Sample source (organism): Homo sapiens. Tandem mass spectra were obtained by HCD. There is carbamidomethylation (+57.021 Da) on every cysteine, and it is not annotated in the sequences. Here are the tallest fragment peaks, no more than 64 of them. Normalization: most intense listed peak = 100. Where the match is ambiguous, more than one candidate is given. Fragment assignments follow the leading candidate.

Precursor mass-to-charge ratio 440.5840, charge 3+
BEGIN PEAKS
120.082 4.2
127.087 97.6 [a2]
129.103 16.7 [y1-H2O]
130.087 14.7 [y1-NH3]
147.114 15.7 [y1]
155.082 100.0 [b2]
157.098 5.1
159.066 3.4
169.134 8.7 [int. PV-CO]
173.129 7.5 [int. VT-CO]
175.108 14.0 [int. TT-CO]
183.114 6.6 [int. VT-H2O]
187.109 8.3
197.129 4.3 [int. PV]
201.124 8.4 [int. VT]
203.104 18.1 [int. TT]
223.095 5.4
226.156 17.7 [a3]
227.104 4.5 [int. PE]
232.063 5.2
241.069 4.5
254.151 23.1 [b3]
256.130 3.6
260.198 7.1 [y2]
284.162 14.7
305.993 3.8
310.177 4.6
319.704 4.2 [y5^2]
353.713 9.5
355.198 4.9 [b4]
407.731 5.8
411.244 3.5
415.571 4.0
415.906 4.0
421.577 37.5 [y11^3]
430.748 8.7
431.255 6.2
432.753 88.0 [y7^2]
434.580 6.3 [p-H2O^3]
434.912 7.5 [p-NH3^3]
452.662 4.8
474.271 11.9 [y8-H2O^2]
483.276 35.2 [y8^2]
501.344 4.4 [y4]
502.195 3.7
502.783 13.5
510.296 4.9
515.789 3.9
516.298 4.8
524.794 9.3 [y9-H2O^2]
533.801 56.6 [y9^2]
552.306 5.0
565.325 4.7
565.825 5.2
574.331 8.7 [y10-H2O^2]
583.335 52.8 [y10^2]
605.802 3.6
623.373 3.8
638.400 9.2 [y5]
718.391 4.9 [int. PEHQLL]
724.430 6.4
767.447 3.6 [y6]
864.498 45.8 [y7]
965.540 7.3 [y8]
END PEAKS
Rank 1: GPVTTPEHQLLK
Certainty: 99%
Competing matches: nothing close
Formula: C59H98N16O18 | Theoretical neutral mass: 1318.7245 Da | Precursor error: +4.3 ppm | Matched intensity: 82% | Bonds covered: 10 of 11 | Neutral mass: 1318.730 Da | Residues whose order the peaks leave open: Q9-L10